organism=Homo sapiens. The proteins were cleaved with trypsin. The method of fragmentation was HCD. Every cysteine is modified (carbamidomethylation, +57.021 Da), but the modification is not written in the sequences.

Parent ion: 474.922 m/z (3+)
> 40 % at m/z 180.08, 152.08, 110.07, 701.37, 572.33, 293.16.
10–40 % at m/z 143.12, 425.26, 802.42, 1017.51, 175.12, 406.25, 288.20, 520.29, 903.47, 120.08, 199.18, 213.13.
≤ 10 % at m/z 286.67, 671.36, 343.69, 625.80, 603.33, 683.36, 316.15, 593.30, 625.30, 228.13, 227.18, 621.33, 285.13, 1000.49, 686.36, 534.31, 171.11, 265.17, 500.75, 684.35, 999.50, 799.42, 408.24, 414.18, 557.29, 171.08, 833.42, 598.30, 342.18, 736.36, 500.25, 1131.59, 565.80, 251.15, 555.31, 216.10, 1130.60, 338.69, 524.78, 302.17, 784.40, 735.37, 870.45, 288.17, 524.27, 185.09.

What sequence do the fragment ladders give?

Precursor record: m/z 474.922 | charge 3+ | neutral mass 1421.744 Da.

Beginning at water plus a proton (19.018), read the y ions from the C-terminus:
y1 175.12: +156.10 = R
y2 288.20: +113.08 = L/I
y3 425.26: +137.06 = H
y4 572.33: +147.07 = F
y5 701.37: +129.04 = E
y6 802.42: +101.05 = T
y7 903.47: +101.05 = T
y8 1017.51: +114.04 = N
y9 1130.60: +113.09 = L/I
From the last y ion to the intact peptide (MH+): 292.15 = an unassigned stretch

Beginning at a proton (1.007), read the b ions from the N-terminus:
b1 180.08: +179.07 = H with the terminal +42.01
b2 293.16: +113.08 = L/I
b3 406.25: +113.09 = L/I
b4 520.29: +114.04 = N
b5 621.33: +101.04 = T

Result: [Acetyl]-HILNTTEFHLR, 1421.742 Da (calculated). Caveat: nothing in these steps tells L from I.

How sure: near certain
Fragment ions: 175.12 -> y1; 288.20 -> y2; 425.26 -> y3; 213.13 -> y3++; 572.33 -> y4; 286.67 -> y4++; 701.37 -> y5; 802.42 -> y6; 903.47 -> y7; 1017.51 -> y8; 1130.60 -> y9; 565.80 -> y9++; 180.08 -> b1; 293.16 -> b2; 406.25 -> b3; 520.29 -> b4; 621.33 -> b5; 408.24 -> y3-NH3; 555.31 -> y4-NH3; 683.36 -> y5-H2O; 684.35 -> y5-NH3; 342.18 -> y5-H2O++; 784.40 -> y6-H2O; 999.50 -> y8-H2O; 1000.49 -> y8-NH3; 500.25 -> y8-H2O++; 500.75 -> y8-NH3++; 557.29 -> y9-NH3++; 603.33 -> b5-H2O; 302.17 -> b5-H2O++; 833.42 -> b7-H2O; 152.08 -> a1; 265.17 -> a2; 199.18 -> internal IL-CO; 216.10 -> internal NT; 227.18 -> internal IL; 228.13 -> internal LN; 251.15 -> internal HL; 285.13 -> internal FH; 414.18 -> internal EFH; 110.07 -> imm(H); 120.08 -> imm(F); 1131.59 -> y9 isotope